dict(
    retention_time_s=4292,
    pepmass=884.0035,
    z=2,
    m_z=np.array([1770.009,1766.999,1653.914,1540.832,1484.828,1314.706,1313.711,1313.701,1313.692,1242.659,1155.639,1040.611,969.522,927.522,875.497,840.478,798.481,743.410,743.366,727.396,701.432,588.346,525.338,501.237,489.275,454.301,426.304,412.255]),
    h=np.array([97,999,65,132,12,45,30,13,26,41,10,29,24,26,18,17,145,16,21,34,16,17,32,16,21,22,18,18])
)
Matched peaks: 489.275 [y_4], 588.346 [y_5 +V], 701.432 [y_6 +I], 798.481 [y_7 +P], 927.522 [y_8 +E], 1040.611 [y_9 +L], 1155.639 [y_10 +D], 1242.659 [y_11 +S], 1313.711 [y_12 +A], 1540.832 [y_15 +GGL], 1653.914 [y_16 +I], 454.301 [b_5], 525.338 [b_6 +A], 727.396 [b_8 +SD], 840.478 [b_9 +L], 969.522 [b_10 +E], 426.304 [a_5], 875.497 [precursor-NH3^2], 1766.999 [precursor], 1314.706 [y_12 M+1]
Best match: IIGGLASDLEPIVDKAR, 99%
Modified residues: none; Molecular formula: C78H135N21O25; Monoisotopic mass: 1765.9938 Da; Precursor error: -0.8 ppm; Bond coverage: 11 of 16; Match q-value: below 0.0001; Protein: Uncharacterized LOC109058446 (apoa2, A0A8C2GIT7); Position in protein: 107-123; Measured neutral mass: 1765.992 Da; Order taken from the database: G3-L5, D14-R17

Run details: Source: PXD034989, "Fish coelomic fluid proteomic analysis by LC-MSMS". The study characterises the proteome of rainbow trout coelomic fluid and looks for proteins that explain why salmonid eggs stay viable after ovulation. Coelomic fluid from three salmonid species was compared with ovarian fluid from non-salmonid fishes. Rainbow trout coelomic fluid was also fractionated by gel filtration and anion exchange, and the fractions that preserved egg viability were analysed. The proteins were cleaved with trypsin. Note that the instrument was timsTOF Pro.